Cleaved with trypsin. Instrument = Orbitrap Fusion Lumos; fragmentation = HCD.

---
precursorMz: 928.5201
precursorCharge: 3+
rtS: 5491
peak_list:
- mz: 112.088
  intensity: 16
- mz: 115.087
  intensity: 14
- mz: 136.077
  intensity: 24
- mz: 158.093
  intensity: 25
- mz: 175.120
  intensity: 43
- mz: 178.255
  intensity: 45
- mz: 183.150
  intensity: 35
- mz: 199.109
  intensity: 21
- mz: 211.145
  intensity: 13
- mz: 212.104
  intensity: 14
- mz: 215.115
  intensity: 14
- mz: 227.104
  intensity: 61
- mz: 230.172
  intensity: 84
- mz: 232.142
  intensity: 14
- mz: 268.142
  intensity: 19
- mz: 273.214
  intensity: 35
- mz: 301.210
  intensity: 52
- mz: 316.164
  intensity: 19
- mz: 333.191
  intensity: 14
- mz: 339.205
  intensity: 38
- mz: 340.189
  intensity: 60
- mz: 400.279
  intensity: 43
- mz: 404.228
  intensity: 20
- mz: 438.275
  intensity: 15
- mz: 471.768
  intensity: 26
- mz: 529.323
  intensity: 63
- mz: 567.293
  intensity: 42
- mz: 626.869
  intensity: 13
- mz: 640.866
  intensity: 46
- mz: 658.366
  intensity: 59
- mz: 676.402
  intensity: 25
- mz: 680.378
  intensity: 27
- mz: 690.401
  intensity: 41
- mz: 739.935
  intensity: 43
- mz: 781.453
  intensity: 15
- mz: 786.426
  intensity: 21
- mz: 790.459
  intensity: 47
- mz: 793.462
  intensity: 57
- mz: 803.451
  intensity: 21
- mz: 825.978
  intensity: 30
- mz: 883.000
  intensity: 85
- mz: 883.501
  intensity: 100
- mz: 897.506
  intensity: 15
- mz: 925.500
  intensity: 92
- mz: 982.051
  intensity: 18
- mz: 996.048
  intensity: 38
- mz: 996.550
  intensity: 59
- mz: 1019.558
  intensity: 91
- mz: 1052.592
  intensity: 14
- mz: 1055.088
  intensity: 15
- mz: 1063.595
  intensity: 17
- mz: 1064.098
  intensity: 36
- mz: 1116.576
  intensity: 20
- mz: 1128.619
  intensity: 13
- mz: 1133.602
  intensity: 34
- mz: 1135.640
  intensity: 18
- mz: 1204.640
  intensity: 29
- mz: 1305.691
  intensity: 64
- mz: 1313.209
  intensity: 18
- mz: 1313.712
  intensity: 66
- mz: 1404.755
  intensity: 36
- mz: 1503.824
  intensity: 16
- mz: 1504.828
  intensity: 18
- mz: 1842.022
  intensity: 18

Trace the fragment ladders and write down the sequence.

The neutral mass of the precursor (m/z 928.5201, 3+) is 2782.538 Da.

Stepping through the y ions from the C-terminus, beginning from water plus a proton (19.018):
y1 175.120: +156.102 = R
y2 232.142: +57.022 = G
y3 333.191: +101.049 = T
y4 404.228: +71.037 = A
y5 567.293: +163.065 = Y
y6 680.378: +113.085 = L/I
y7 793.462: +113.084 = L/I
y9 1019.558: +226.096 = a gap consistent with E + P
y10 1133.602: +114.044 = N
y11 1204.640: +71.038 = A
y12 1305.691: +101.051 = T
y13 1404.755: +99.064 = V
y14 1503.824: +99.069 = V
y? 1842.022: +338.198 = a gap of unknown composition
Delta (MH+ - last y): 941.52 = a gap of unknown composition

b series, N-terminal residue first, counted from a proton (1.007):
b1 301.210: +300.203 = A with the terminal +229.16
b2 400.279: +99.069 = V
b3 529.323: +129.044 = E
b4 658.366: +129.043 = E
b5 786.426: +128.060 = Q

Joining the ladders at b 786.426 and y 1842.022: 156.11 = R

So far the sequence reads (tmt)-AVEEQR[338.198 Da]VVTAN[226.096 Da]LLYATGR, with masses in place of the unread parts. Each L may be isoleucine.

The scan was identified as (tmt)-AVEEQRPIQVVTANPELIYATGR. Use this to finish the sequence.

- PIQ: calculated 338.195, observed 338.198
- PE: calculated 226.095, observed 226.096
The peptide's calculated mass is 2782.518 Da.

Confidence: 99%
Fragment annotation:
112.09  immonium R-NH3
136.08  immonium Y
158.09  y1-NH3
175.12  y1
183.15  PI-CO internal
199.11  PE-CO internal
211.15  PI internal
212.10  NP internal
215.12  y2-NH3
227.10  PE internal
230.17  tag ion
232.14  y2
273.21  a1
301.21  b1
316.16  y3-NH3
333.19  y3
339.21  PIQ internal
340.19  PEL internal
400.28  b2
404.23  y4
438.28  PIQV internal
471.77  b6^2
529.32  b3
567.29  y5
640.87  b9^2
658.37  b4
680.38  y6
690.40  b10^2
739.94  b11^2
781.45  b12-H2O^2
786.43  b5
790.46  b12^2
793.46  y7
825.98  b13^2
883.00  b14^2
883.50  b14^2 M+1
925.50  b6-NH3
996.05  b16^2
996.55  b16^2 M+1
1019.56  y9
1052.59  b17^2
1055.09  y19-NH3^2
1063.60  y19^2
1064.10  y19^2 M+1
1116.58  y10-NH3
1133.60  y10
1135.64  b8-NH3
1204.64  y11
1305.69  y12
1404.76  y13
1503.82  y14
1504.83  y14 M+1
1842.02  y17